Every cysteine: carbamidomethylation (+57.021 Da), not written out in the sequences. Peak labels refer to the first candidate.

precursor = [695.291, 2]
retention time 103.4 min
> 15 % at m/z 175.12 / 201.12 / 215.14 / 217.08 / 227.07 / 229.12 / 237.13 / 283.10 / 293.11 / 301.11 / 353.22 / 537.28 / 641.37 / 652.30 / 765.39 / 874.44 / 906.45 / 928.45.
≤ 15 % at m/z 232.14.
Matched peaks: [(175.12, "y1 +R"), (232.14, "y2 +G"), (537.28, "y5 +GTF"), (652.30, "y6 +D"), (765.39, "y7 +L"), (928.45, "y8 +Y"), (227.07, "b2-H2O"), (217.08, "a2"), (201.12, "LD-CO internal"), (229.12, "LD internal")]
Sequence: EDGCYLDGTFGR, very strong
Modified residues: only the fixed ones; Elemental formula: C58H84N16O22S; Monoisotopic mass: 1388.5667 Da; Bonds covered: 6 of 11; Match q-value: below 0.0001; Taxon: Pseudomonas aeruginosa; Measured neutral mass: 1388.567 Da; Order taken from the database: E1-C4, G8-F10

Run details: The sample originates from Pseudomonas aeruginosa PAO1. Experimental condition: material: cells; medium: M9 minimal medium; time: 16 h (mid-log phase). The proteins underwent trypsin digestion. Mass spectrometer: Q Exactive.